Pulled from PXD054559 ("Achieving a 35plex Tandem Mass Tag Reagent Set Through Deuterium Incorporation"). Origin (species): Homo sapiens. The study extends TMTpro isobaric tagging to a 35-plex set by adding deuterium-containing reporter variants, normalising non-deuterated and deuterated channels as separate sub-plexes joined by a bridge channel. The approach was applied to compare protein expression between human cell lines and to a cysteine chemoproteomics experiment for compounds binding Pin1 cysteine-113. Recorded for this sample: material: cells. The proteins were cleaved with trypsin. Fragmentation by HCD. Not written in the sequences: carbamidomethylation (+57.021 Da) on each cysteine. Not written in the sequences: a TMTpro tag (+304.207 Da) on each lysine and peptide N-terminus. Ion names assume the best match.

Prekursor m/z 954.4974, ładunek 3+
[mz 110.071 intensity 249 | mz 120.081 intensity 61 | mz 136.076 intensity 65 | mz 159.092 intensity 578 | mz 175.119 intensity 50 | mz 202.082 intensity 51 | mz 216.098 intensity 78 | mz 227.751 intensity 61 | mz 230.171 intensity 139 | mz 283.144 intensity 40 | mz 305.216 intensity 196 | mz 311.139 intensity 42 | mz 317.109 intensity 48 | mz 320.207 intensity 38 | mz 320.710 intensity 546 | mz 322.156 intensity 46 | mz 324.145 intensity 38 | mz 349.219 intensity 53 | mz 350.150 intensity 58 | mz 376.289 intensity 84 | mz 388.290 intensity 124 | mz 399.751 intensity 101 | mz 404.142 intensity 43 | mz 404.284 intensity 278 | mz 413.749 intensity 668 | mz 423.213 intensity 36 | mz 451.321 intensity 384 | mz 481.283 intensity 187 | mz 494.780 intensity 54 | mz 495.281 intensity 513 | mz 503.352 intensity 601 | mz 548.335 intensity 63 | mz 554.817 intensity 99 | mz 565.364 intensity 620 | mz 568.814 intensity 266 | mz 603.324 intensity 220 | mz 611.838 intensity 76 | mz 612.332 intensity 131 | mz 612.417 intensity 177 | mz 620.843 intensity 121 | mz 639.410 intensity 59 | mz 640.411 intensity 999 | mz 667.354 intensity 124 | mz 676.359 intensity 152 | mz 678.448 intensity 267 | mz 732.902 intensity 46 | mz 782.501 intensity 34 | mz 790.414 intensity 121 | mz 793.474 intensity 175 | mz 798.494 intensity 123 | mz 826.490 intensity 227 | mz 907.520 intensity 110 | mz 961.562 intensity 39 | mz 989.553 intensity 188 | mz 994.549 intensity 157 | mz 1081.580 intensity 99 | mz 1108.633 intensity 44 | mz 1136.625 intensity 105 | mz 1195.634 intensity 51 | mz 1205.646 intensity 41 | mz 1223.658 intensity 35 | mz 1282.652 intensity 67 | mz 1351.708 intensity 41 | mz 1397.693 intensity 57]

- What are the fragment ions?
  - b(3), 640.411
- b(4)^2, 413.749
- y(2), 565.364
- b(2), 503.352
- W immonium, 159.092
- b(3)^2, 320.710
- b(5)^2, 495.281
- y(1), 451.321
- b(1), 404.284
- y(3), 678.448
- b(6)^2, 568.814
- H immonium, 110.071
- b(4), 826.490
- b(7)-H2O^2, 603.324
- tag ion, 305.216
- b(5), 989.553
- a(3), 612.417
- y(4), 793.474
- y(6), 994.549
- b(8)^2, 676.359
- b(7)^2, 612.332
- b(8)-H2O^2, 667.354
- a(4), 798.494
- b(10)^2, 790.414
- y(5), 907.520
- b(6), 1136.625
- y(7), 1081.580
- a(1), 376.289
- int(SQ), 216.098
- y(9), 1282.652
- Y immonium, 136.076
- y(2)-NH3, 548.335
- F immonium, 120.081
- int(WY), 350.150
- y(10), 1397.693
- y(8), 1195.634
- int(SN), 202.082
- int(DSN), 317.109
- int(WY-CO), 322.156
- b(9)^2, 732.902
- a(6), 1108.633
- int(DSNS), 404.142
- int(YF), 311.139
- b(8), 1351.708
- b(7)-H2O, 1205.646
- int(YF-CO), 283.144
- a(5), 961.562
- int(HW), 324.145
- int(VHW), 423.213
- b(7), 1223.658

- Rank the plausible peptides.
  VVHWYFSQLDSNSSNDINK
Reliability: high, 99%

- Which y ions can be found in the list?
  y1, y2, y3, y4, y5, y6, y7, y8, y9 and y10.